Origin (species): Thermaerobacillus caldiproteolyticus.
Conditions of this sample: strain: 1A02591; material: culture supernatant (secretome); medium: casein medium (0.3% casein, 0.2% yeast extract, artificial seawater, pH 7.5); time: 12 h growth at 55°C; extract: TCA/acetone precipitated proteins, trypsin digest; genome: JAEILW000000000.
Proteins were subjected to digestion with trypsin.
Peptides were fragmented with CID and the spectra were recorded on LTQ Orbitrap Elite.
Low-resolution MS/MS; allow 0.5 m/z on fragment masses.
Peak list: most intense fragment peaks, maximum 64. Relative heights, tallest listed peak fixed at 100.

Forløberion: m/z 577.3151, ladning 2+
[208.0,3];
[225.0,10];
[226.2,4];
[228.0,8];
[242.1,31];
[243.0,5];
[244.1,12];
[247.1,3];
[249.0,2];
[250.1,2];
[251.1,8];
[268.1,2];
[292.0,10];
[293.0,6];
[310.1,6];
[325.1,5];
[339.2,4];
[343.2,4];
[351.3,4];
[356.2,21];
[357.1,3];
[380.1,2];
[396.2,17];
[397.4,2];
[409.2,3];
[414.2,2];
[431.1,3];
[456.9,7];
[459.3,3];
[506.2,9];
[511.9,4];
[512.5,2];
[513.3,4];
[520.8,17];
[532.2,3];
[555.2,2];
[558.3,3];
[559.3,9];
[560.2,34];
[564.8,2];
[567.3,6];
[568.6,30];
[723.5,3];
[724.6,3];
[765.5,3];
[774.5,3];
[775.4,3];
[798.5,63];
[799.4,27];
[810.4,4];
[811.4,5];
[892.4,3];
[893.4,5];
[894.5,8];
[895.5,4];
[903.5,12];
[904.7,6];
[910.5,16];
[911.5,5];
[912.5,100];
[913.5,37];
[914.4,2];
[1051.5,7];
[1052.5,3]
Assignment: IQNPETQVPK (99%)
Modified residues: none | Monoisotopic mass: 1152.6139 Da | Explained intensity: 63% | Order not fixed by the main ion series: P4-Q7, P9-K10
Assignments: y(2) = 244.1, y(3) = 343.2, y(7) = 798.5, y(8) = 912.5, y(9) 2+ = 520.8, b(2) = 242.1, b(3) = 356.2, b(7) = 811.4, b(8) = 910.5, y(8)-H2O = 894.5, b(2)-NH3 = 225.0, b(3)-NH3 = 339.2, b(8)-H2O = 892.4, b(8)-NH3 = 893.4, p-H2O 2+ = 568.6, b(3) isotope = 357.1, y(7) isotope = 799.4, b(8) isotope = 911.5, y(8) isotope = 913.5